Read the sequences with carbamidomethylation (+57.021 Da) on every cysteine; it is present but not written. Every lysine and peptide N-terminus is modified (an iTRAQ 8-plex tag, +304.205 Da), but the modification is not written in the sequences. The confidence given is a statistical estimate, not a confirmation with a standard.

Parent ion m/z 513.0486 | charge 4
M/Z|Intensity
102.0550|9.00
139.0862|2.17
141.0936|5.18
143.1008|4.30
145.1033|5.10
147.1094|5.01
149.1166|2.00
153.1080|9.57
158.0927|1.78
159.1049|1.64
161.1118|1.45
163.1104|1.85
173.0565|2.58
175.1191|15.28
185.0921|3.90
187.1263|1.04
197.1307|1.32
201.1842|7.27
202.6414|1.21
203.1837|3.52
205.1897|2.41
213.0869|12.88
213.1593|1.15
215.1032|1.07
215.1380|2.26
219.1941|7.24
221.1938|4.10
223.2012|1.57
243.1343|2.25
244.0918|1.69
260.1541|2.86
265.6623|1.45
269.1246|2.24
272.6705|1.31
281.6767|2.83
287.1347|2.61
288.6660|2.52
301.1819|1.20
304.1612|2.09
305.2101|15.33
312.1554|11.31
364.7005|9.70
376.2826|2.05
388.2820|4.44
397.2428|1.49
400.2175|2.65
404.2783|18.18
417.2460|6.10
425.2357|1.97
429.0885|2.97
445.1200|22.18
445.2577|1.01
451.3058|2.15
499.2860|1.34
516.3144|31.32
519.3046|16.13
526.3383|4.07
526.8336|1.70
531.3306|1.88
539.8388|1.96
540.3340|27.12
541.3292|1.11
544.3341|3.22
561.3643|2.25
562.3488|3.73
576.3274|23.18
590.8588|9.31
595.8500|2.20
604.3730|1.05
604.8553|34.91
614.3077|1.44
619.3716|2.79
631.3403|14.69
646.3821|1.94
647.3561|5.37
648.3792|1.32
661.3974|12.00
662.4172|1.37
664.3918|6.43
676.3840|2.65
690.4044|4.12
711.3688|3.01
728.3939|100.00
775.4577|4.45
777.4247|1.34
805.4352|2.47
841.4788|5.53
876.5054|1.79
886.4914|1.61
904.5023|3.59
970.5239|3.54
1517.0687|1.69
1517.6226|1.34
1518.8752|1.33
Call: VDGAKELPDVLER [99%]
Mods: only the fixed ones
Monoisotopic mass: 2048.1727 Da
Error: -3.6 ppm
Share of listed intensity explained: 72%
Backbone bonds with an ion: 12 of 12
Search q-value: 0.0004
Protein match: Prolyl endopeptidase (Prep, O70196)
Residues the ladder does not order: none
Labelled peaks:
175.1191 → y1
304.1612 → y2
417.2460 → y3
516.3144 → y4
631.3403 → y5
728.3939 → y6
364.7005 → y6++
841.4788 → y7
970.5239 → y8
404.2783 → b1
519.3046 → b2
576.3274 → b3
647.3561 → b4
540.3340 → b5++
604.8553 → b6++
661.3974 → b7++
158.0927 → y1-NH3
287.1347 → y2-NH3
400.2175 → y3-NH3
499.2860 → y4-NH3
614.3077 → y5-NH3
711.3688 → y6-NH3
531.3306 → b5-H2O++
595.8500 → b6-H2O++
376.2826 → a1
619.3716 → a4
173.0565 → internal-DG
185.0921 → internal-PD-CO
213.0869 → internal-PD
213.1593 → internal-VL
215.1032 → internal-DV
215.1380 → internal-EL-CO
243.1343 → internal-EL
244.0918 → internal-DGA
312.1554 → internal-PDV
425.2357 → internal-LPDV
544.3341 → internal-KE-H2O
561.3643 → internal-GAK
562.3488 → internal-KE
676.3840 → internal-DGAK
690.4044 → internal-GAKE
102.0550 → immonium E
305.2101 → whole tag

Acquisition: Source species: Rattus rattus. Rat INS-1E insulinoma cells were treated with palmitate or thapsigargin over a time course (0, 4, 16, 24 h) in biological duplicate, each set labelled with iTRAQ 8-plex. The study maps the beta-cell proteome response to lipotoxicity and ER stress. Sample details: material: INS-1E insulinoma cells; strain: INS-1E. Digestion enzyme: trypsin. Setup: LTQ Orbitrap Velos, HCD.